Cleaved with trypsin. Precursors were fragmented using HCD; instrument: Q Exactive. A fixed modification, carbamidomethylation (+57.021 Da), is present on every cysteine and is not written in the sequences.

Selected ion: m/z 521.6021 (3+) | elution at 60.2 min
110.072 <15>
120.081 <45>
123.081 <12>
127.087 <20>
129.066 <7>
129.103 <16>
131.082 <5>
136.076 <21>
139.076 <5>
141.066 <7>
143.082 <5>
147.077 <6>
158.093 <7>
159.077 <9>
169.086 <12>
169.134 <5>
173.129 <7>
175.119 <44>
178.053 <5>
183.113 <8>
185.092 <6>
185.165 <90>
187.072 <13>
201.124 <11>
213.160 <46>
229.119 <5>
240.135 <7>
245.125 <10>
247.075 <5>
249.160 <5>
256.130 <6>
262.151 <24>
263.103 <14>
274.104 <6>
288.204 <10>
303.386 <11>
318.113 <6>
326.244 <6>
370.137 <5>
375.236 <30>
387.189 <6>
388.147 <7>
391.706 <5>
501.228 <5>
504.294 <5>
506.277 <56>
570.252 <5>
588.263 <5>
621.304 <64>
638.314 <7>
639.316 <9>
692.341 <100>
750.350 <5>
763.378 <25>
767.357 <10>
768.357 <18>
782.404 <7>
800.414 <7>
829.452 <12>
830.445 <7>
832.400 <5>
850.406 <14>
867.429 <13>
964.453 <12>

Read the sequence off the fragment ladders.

In neutral form, the 3+ precursor at m/z 521.6021 has a mass of 1561.784 Da.

With water plus a proton (19.018) as the starting point, the y ladder from the C-terminus reads:
y1 175.119: +156.101 = R
y2 262.151: +87.032 = S
y3 375.236: +113.085 = L/I
y4 506.277: +131.041 = M
y5 621.304: +115.027 = D
y6 692.341: +71.037 = A
y7 763.378: +71.037 = A
y8 850.406: +87.028 = S
y9 964.453: +114.047 = N
Beyond the last y ion, up to the whole peptide (MH+): 598.34 = an unresolved gap

b ions: N-terminus first, starting mass one proton (1.007):
b2 213.160: +212.153 = maybe L/I + V; order not shown
b3 326.244: +113.084 = L/I
b? 800.414: +474.170 = an unresolved gap

Between the cleavages of b 326.244 and y 964.453, by the precursor mass: 273.10 = maybe C(+57.02) + L/I, or S + W; order not shown

That gives [212.153 Da]L[273.10 Da]NSAADMLSR; these steps do not settle the rest. Read L as L or I.

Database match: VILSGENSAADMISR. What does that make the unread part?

- VI: calculated 212.152, observed 212.153
- SGE: calculated 273.096, observed 273.10
Its calculated mass is 1561.777 Da, and the precursor gives 1561.784.

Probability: 0.99
Assignments:
m/z 131.082: int. SA-CO
m/z 141.066: int. SA-H2O
m/z 143.082: int. AA
m/z 158.093: y1-NH3
m/z 159.077: int. SA
m/z 173.129: int. LS-CO
m/z 175.119: y1
m/z 183.113: int. LS-H2O
m/z 185.165: a2
m/z 187.072: int. GE
m/z 201.124: int. LS
m/z 213.160: b2
m/z 245.125: y2-NH3
m/z 247.075: int. DM
m/z 262.151: y2
m/z 274.104: int. SGE
m/z 318.113: int. ADM
m/z 326.244: b3
m/z 375.236: y3
m/z 387.189: int. LSGE
m/z 388.147: int. SGEN
m/z 506.277: y4
m/z 621.304: y5
m/z 692.341: y6
m/z 763.378: y7
m/z 782.404: b8-H2O
m/z 800.414: b8
m/z 832.400: y8-H2O
m/z 850.406: y8
m/z 964.453: y9